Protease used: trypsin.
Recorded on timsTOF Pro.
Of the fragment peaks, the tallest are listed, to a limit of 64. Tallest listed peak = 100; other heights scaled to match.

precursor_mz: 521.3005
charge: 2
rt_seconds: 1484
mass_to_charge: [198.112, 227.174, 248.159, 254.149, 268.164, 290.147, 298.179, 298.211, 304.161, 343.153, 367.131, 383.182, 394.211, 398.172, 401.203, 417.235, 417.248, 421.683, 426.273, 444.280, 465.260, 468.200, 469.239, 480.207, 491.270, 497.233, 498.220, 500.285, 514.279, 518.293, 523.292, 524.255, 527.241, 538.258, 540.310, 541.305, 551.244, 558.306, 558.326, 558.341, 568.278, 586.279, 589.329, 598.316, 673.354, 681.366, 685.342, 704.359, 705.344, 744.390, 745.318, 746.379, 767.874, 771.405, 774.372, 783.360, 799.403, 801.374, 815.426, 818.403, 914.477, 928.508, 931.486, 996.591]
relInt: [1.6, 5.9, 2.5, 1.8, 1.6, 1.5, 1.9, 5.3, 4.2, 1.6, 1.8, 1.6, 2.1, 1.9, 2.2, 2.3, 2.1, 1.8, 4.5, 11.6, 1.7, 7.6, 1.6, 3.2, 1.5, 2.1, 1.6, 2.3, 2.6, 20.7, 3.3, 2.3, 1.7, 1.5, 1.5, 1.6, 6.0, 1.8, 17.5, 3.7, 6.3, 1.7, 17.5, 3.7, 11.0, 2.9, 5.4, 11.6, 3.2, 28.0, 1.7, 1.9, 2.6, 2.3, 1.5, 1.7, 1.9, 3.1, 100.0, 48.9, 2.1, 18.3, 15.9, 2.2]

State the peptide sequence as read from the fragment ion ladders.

Precursor neutral mass is 1040.586 Da (m/z 521.3005, charge state 2+).

From the C-terminus, the y series, with water plus one proton (19.018) as its origin:
y2 248.159: +229.141 = perhaps K + T (order unknown)
y4 444.280: +196.121 = perhaps P + V (order unknown)
y5 558.326: +114.046 = N
y6 673.354: +115.028 = D
y7 744.390: +71.036 = A
y8 815.426: +71.036 = A
y9 928.508: +113.082 = L/I
What is left from the last y ion to MH+: 113.09 = L/I

b ions in order from the N-terminus, measured from a proton (1.007):
b2 227.174: +226.167 = perhaps L/I + L/I
b3 298.211: +71.037 = A
b(n) 598.316: +300.105 = perhaps H + Y, or N + W (order unknown)

Reading, N- to C-terminus: LLAADN[196.121][229.141] (unresolved stretches are given as masses). L is written for L/I.

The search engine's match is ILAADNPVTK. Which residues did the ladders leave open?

PV weighs 196.121, for the gap of 196.121.
TK weighs 229.143, for the gap of 229.141.
The whole peptide comes to 1040.587 Da, against 1040.586 measured.

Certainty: 99%
Annotated peaks:
ion	m/z
b2	227.17
y2	248.16
b3	298.21
y4-18	426.27
y4	444.28
y5-18	540.31
y5-17	541.31
y5	558.33
b6	598.32
y6	673.35
y7	744.39
y8	815.43
y9	928.51